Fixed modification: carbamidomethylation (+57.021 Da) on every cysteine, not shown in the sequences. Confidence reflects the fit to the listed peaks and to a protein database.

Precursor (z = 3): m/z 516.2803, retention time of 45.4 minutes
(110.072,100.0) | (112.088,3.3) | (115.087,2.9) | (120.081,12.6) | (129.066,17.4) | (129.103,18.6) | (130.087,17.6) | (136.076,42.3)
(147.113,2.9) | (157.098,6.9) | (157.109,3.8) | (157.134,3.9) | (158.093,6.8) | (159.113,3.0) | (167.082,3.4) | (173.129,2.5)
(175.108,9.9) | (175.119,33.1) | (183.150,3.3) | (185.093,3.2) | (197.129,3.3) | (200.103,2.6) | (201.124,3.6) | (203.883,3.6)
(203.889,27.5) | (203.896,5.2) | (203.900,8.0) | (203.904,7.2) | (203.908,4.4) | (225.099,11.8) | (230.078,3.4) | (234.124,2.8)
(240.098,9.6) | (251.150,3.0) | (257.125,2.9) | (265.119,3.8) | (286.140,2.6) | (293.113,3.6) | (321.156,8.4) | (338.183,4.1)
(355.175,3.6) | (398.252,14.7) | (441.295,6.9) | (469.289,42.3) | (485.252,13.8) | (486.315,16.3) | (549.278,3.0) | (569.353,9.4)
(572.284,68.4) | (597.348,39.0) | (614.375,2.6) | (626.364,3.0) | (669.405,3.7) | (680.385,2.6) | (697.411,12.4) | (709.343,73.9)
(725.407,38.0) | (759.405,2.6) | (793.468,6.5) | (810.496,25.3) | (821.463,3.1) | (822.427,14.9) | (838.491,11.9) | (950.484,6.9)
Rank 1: RLAGAQQIHSFYR
P(correct): 0.99
Competing matches: none
PTMs: none
Elemental formula: C69H107N23O18
Explained intensity: 75%
Bond coverage: 9 of 12
Order not shown by the fragments: R1-G4
Ions assigned: 175.119 y(1); 338.183 y(2); 485.252 y(3); 572.284 y(4); 709.343 y(5); 355.175 y(5)^2; 822.427 y(6); 950.484 y(7); 398.252 b(4); 469.289 b(5); 597.348 b(6); 725.407 b(7); 838.491 b(8); 157.109 y(1)-18; 158.093 y(1)-17; 321.156 y(2)-17; 821.463 b(8)-17; 441.295 a(5); 569.353 a(6); 697.411 a(7); 810.496 a(8); 129.066 internal AG; 200.103 internal AQ; 225.099 internal HS; 251.150 internal IH; 257.125 internal QQ; 110.072 immonium H; 112.088 immonium R-17; 120.081 immonium F; 136.076 immonium Y

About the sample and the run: Peptides were produced with trypsin as the protease. Measurements were performed with Q Exactive as the instrument.